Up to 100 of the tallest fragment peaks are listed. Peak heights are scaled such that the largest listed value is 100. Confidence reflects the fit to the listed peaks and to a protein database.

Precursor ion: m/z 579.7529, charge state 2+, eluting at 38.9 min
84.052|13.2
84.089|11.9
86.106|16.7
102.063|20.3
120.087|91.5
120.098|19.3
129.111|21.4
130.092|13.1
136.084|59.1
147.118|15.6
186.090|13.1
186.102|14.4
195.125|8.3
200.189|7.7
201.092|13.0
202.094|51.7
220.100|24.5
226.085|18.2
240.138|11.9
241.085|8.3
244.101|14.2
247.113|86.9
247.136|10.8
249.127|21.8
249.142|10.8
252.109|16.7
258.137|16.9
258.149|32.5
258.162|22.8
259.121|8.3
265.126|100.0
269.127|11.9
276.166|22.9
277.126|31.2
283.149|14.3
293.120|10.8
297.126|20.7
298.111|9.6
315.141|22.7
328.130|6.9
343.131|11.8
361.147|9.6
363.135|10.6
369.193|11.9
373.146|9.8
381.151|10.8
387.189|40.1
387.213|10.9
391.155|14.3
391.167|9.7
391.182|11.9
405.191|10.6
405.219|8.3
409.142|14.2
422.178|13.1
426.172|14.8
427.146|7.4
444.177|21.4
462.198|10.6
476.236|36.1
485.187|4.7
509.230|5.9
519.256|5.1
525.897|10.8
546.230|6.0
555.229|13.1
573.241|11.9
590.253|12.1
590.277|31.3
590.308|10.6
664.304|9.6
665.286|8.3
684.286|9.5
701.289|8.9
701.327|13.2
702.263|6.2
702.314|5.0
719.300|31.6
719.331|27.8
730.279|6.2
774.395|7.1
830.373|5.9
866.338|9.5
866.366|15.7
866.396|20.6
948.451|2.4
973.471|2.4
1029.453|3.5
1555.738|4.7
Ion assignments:
| m/z | ion |
|---|---|
| 405.191 | y3+ +EEK |
| 476.236 | y4+ +A |
| 590.277 | y5+ +N |
| 719.331 | y6+ +E |
| 866.396 | y7+ +F |
| 1029.453 | y8+ +Y |
| 258.149 | y2-H2O+ |
| 387.189 | y3-H2O+ |
| 573.241 | y5-NH3+ |
| 422.178 | b3-H2O+ |
Peptide call: EYFENAEEK - 0.90
PTMs: none | Formula: C51H71N11O20 | Calculated mass: 1157.4877 Da | Precursor mass error: +3.1 ppm | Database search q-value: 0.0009 | Source protein: Ribonucleoside-diphosphate reductase subunit alpha (nrdA, P55982) | Protein positions: 101-109 | Neutral mass: 1157.491 Da

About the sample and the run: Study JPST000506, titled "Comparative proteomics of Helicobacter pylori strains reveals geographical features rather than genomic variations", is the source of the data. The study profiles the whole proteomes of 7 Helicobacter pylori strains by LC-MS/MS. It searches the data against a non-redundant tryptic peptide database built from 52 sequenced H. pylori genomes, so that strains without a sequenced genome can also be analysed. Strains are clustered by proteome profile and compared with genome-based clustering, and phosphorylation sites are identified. The sample: organism: Helicobacter pylori. Enzyme: trypsin.